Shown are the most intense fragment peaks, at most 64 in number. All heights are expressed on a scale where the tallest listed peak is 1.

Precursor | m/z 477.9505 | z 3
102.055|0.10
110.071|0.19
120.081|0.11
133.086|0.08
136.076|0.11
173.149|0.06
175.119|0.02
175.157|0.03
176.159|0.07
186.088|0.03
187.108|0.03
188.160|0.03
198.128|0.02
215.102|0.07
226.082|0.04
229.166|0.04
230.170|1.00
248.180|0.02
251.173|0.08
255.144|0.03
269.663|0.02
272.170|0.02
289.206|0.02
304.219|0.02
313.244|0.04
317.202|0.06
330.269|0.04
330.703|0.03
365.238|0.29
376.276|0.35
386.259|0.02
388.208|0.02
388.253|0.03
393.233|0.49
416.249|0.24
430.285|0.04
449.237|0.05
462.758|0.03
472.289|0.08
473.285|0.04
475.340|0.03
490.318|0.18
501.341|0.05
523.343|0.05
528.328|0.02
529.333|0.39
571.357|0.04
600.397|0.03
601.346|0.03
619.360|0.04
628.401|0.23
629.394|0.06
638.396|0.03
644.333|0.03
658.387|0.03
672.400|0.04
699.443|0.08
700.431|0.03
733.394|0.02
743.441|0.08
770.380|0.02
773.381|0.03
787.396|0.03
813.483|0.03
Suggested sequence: (+229.16)-WLVANENK(+229.16)
Conf.: firm, 99%
Other candidates: nothing close
PTMs: a TMT 6/10/11-plex tag on the N-terminus and a TMT 6/10/11-plex tag on K8
Elemental formula: C60[13C]8H108N14[15N]2O17
Matched intensity: 48%
Source protein: Leucine rich alpha-2-glycoprotein 1 (LRG1, A0AAA9TBW3)
Protein positions: 325-332
Organism: Bos taurus
Measured neutral mass: 1430.830 Da
Order not fixed by the main ion series: none
Assignments: 102.06 = imm. E; 230.17 = tag ion; 376.28 = y1+; 388.25 = a1+; 416.25 = b1+; 490.32 = y2+; 501.34 = a2+; 529.33 = b2+; 601.35 = y3-H2O+; 619.36 = y3+; 628.40 = b3+; 699.44 = b4+; 813.48 = b5+

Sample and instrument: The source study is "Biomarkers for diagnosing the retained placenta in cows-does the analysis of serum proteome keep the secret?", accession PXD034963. The sample was prepared from Bos taurus. Sample conditions: material: serum; time: 12-24 h after calving; mixed groups: retained placenta and physiologic puerperium samples plus pooled internal standard. Protein digestion was performed with trypsin. The peptides were measured on Q Exactive.